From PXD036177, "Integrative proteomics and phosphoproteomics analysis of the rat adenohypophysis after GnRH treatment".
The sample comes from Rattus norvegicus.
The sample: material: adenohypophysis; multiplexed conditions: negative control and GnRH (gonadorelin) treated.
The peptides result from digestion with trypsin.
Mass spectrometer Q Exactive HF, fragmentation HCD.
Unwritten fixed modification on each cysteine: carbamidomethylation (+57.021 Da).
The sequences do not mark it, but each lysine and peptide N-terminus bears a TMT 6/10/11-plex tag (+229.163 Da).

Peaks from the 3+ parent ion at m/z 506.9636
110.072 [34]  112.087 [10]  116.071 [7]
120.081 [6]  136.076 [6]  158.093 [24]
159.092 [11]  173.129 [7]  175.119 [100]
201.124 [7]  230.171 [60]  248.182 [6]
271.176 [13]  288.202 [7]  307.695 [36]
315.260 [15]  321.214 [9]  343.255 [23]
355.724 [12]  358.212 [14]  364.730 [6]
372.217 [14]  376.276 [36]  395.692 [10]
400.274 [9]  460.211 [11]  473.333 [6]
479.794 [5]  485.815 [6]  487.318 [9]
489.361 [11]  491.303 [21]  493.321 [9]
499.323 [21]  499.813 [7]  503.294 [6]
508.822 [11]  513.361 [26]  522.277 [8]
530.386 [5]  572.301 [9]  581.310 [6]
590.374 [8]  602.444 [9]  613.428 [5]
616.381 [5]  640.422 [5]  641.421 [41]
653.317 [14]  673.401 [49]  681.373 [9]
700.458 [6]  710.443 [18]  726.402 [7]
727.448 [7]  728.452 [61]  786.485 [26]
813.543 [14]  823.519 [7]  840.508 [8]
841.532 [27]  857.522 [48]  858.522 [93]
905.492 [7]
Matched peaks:
112.087	imm R-NH3
159.092	imm W
230.171	intact tag
307.695	b3++
372.217	b4++
376.276	y1
491.303	y2
572.301	b7++
590.374	y3
726.402	b4-NH3
905.492	y5
Likeliest peptide: RLDEWVDK, probability 90%
Mods: only the fixed ones | Calculated monoisotopic mass: 1517.8608 Da | Precursor mass error: +5.4 ppm | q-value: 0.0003 | Observed mass: 1517.869 Da